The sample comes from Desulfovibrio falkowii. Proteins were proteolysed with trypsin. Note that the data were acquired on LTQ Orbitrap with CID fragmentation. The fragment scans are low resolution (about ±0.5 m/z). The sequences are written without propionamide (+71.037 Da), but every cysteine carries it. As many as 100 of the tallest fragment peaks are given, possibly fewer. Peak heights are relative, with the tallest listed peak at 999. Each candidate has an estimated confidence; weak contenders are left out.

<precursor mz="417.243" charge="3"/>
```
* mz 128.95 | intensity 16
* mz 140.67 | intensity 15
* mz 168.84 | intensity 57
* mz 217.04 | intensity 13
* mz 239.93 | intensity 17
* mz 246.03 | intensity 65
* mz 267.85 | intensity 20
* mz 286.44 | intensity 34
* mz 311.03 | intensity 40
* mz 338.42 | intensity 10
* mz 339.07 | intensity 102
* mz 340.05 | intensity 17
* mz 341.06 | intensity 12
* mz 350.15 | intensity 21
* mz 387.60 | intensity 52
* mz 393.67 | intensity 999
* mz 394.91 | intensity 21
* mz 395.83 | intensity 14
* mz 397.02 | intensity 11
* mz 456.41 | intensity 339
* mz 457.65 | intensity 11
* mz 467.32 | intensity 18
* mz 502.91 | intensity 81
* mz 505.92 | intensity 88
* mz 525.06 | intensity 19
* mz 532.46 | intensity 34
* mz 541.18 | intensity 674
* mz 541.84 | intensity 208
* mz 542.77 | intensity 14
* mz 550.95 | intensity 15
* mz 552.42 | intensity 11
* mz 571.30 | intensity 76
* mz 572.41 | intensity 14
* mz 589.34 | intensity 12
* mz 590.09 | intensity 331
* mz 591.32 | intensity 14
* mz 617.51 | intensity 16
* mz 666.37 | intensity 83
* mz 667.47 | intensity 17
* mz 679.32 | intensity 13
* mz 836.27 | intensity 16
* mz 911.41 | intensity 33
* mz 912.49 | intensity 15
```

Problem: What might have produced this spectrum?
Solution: APAVPDKPVEVK
Conf.: 0.99

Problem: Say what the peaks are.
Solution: 168.84 -> b2; 246.03 -> y2; 286.44 -> y5^2; 311.03 -> a4; 339.07 -> b4; 350.15 -> y6^2; 393.67 -> y11^3; 456.41 -> y8^2; 502.91 -> b10^2; 505.92 -> y9^2; 541.18 -> y10^2; 571.30 -> y5; 572.41 -> y5 13C; 590.09 -> y11^2; 911.41 -> y8; 912.49 -> y8 13C

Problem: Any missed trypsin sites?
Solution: No site was missed.

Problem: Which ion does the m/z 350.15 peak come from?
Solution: Peak m/z 350.15 -> y6^2: the last 6 residues (KPVEVK), charge 2+.

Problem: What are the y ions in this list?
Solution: y2, y5, y6, y8, y9, y10 and y11.